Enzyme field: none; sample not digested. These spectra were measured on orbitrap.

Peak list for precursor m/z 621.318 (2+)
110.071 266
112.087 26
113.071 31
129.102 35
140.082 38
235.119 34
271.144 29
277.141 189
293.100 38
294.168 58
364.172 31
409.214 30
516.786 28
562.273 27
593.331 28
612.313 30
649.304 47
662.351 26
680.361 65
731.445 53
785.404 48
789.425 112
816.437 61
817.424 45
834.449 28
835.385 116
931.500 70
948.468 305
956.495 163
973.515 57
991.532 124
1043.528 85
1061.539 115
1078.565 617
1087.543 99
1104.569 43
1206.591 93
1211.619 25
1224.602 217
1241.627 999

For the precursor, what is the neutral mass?
Neutral mass: 1240.621 Da; formula: (m/z − 1.00728) × 2.

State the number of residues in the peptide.
9 residues.

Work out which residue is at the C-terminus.
Tyrosine, written Y.

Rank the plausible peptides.
HRLWSHRSY (secure)

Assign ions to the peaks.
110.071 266 immonium H
112.087 26 immonium R-NH3
113.071 31 ?
129.102 35 ?
140.082 38 ?
235.119 34 ?
271.144 29 ?
277.141 189 b2-NH3
293.100 38 ?
294.168 58 b2
364.172 31 ?
409.214 30 b6^2+
516.786 28 ?
562.273 27 y4
593.331 28 b4
612.313 30 precursor-H2O^2+
649.304 47 y5
662.351 26 b5-H2O
680.361 65 b5
731.445 53 ?
785.404 48 ?
789.425 112 a6
816.437 61 ?
817.424 45 b6
834.449 28 ?
835.385 116 y6
931.500 70 ?
948.468 305 y7
956.495 163 b7-NH3
973.515 57 b7
991.532 124 ?
1043.528 85 b8-NH3
1061.539 115 ?
1078.565 617 ?
1087.543 99 y8-NH3
1104.569 43 y8
1206.591 93 ?
1211.619 25 ?
1224.602 217 ?
1241.627 999 precursor

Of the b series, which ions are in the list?
b2, b4, b5, b6 and b7.

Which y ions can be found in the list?
y4, y5, y6, y7 and y8.

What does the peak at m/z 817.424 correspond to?
Identity of m/z 817.424: b6 - the first 6 residues (HRLWSH), charge 1+.

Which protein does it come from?
Stearoyl-CoA desaturase 5 (SCD5, Q86SK9), residues 94 to 102; the same sequence is also encoded elsewhere (other genes: 1).